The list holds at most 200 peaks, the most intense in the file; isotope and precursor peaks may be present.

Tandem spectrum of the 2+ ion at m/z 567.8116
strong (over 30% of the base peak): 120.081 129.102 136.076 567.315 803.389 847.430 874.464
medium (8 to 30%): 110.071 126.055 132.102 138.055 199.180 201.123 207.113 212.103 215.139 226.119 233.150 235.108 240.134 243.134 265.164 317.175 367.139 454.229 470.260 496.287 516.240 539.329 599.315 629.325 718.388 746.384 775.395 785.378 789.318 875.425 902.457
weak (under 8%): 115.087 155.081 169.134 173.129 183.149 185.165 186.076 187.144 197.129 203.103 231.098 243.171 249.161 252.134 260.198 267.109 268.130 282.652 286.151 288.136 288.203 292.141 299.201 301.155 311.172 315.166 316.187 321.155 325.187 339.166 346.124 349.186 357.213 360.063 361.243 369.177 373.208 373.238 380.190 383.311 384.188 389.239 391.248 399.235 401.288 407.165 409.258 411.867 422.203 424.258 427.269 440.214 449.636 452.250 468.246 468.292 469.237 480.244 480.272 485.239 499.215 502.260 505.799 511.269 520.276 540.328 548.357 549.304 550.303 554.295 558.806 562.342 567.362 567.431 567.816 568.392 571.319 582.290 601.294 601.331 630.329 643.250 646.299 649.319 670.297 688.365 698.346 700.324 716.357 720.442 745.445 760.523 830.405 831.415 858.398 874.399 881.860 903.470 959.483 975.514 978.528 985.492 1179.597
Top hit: RELAEFEKL (0.99)
Precursor mass error: +0.5 ppm | Backbone bonds with an ion: 6 of 8 | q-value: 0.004 | Observed mass: 1133.609 Da | Order taken from the database: R1-E2, A4-E5
Marked peaks:
* 120.081 = imm. F
* 132.102 = y1+
* 243.171 = y2-NH3+
* 260.198 = y2+
* 286.151 = b2+
* 389.239 = y3+
* 399.235 = b3+
* 502.260 = b8++
* 558.806 = precursor-H2O++
* 571.319 = a5+
* 582.290 = b5-NH3+
* 599.315 = b5+
* 718.388 = a6+
* 746.384 = b6+
* 847.430 = a7+
* 858.398 = b7-NH3+
* 875.425 = b7+

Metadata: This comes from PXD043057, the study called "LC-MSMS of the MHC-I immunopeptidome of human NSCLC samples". The sample comes from Homo sapiens. The sample: material: lung tumor tissue; clinical group: non-small cell lung carcinoma; extract: MHC class I immunoprecipitation (W6/32), eluted peptides. The peptides under study were measured in the absence of a protease digestion step. Run on orbitrap.